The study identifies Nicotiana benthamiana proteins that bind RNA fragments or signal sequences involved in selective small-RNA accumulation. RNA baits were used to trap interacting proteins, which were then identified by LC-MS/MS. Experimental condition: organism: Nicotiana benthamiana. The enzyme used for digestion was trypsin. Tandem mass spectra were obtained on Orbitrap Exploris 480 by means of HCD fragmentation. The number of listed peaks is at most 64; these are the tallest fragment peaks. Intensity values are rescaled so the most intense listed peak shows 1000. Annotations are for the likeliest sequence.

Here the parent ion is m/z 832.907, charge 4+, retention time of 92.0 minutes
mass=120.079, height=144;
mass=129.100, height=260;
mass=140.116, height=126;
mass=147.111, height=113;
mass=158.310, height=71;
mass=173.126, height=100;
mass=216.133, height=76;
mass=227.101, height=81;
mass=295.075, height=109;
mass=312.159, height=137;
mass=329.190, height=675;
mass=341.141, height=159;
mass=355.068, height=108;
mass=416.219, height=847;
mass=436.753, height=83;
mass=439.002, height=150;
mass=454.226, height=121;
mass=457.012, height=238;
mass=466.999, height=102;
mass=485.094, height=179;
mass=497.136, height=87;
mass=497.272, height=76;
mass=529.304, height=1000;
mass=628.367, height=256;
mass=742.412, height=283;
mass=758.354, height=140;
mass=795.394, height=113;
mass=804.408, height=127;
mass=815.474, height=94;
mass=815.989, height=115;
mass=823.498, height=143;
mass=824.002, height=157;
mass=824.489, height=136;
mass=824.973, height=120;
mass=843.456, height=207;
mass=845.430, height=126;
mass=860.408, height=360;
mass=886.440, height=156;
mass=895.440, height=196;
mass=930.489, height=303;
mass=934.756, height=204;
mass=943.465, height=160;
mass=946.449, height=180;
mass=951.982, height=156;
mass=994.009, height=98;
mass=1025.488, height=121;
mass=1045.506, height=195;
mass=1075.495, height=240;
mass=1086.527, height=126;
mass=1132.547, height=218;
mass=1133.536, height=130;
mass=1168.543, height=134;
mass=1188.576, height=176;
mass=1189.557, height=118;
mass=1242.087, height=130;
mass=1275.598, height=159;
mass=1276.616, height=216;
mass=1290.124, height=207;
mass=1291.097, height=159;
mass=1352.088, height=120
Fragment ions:
| m/z | ion |
|---|---|
| 329.190 | y3 |
| 416.219 | y4 |
| 529.304 | y5 |
| 628.367 | y6 |
| 742.412 | y7 |
| 843.456 | y8 |
| 930.489 | y9 |
| 1045.506 | y10 |
| 1132.547 | y11 |
| 946.449 | b8 |
| 1075.495 | b9 |
| 1188.576 | b10 |
| 1275.598 | b11 |
| 795.394 | b14++ |
| 895.440 | b16++ |
| 951.982 | b17++ |
| 1025.488 | b18++ |
| 312.159 | y3-NH3 |
| 758.354 | b13-NH3++ |
| 886.440 | b16-H2O++ |
| 943.465 | b17-NH3++ |
| 1133.536 | b20-H2O++ |
| 216.133 | int(SK) |
| 295.075 | int(M(ox)M(ox)) |
| 120.079 | imm(F) |
ID: VFDREGLEELSKEGVTLM(ox)M(ox)SDSTNVLSPGR
Posterior probability: 0.99
Calculated mass: 3327.5963 Da; Backbone bonds with an ion: 17 of 29; Order not shown by the fragments: V1-E8, K12-G14, V15-T16, P28-R30